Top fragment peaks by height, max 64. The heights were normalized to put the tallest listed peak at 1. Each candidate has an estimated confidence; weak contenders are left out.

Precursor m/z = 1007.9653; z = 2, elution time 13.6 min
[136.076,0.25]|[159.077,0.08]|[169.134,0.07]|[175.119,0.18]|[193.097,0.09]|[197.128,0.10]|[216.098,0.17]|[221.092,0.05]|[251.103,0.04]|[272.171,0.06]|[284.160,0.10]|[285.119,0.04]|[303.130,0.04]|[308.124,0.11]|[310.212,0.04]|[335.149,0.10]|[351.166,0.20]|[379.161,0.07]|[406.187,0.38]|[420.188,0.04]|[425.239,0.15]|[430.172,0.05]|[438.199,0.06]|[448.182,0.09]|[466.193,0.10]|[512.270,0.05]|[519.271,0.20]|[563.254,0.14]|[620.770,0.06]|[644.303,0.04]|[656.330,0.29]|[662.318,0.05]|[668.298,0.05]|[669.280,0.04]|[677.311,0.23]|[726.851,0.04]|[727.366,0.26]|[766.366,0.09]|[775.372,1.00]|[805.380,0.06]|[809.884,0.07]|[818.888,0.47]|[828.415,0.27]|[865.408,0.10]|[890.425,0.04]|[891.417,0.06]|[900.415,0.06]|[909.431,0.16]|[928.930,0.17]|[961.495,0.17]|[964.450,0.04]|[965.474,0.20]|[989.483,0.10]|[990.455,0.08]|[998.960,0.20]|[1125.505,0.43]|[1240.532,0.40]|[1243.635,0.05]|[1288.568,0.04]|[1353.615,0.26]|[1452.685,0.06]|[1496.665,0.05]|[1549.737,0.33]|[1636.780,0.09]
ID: SAGYSPVLDC[Carbamidomethyl]HTAHIAC[Carbamidomethyl]R
Probability: 0.99
Chemical formula: C84H131N27O27S2
Theoretical neutral mass: 2013.9149 Da
Matched intensity: 87%
Bonds covered: 17 of 17
Protein: Elongation factor 1-alpha (TEF1, P02994)
Location: 352-369
Protein's organism: Saccharomyces cerevisiae
Peak assignments:
imm Y 136.08
b2 159.08
internal PV-CO 169.13
y1 175.12
internal GY-CO 193.10
internal PV 197.13
b3 216.10
internal GY 221.09
internal YS 251.10
internal SPV 284.16
internal GYS 308.12
internal PVL 310.21
y2 335.15
a4 351.17
b4 379.16
y3 406.19
internal PVLD 425.24
a5 438.20
b5-H2O 448.18
b5 466.19
y4 519.27
y10++ 620.77
b7-H2O 644.30
y5 656.33
b7 662.32
y11++ 677.31
y12++ 726.85
y6 727.37
y13-H2O++ 766.37
y13++ 775.37
b15++ 805.38
y14-H2O++ 809.88
y14++ 818.89
y7 828.42
b9 890.43
y15-H2O++ 891.42
y15++ 900.42
y16++ 928.93
y17++ 964.45
y8 965.47
precursor-H2O++ 998.96
y9 1125.51
y10 1240.53
b12 1288.57
y11 1353.62
y12 1452.69
b14 1496.67
y13 1549.74
y14 1636.78

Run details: Sample source (organism): Saccharomyces cerevisiae. Recorded for this sample: material: affinity-purified protein complexes from cell lysate; medium: YPD rich medium; time: grown to OD600 1.0; extract: anti-FLAG or IgG bead affinity purification, on-bead trypsin digest. Proteolysis: trypsin. Fragment spectra were generated by HCD and measured on Q Exactive HF.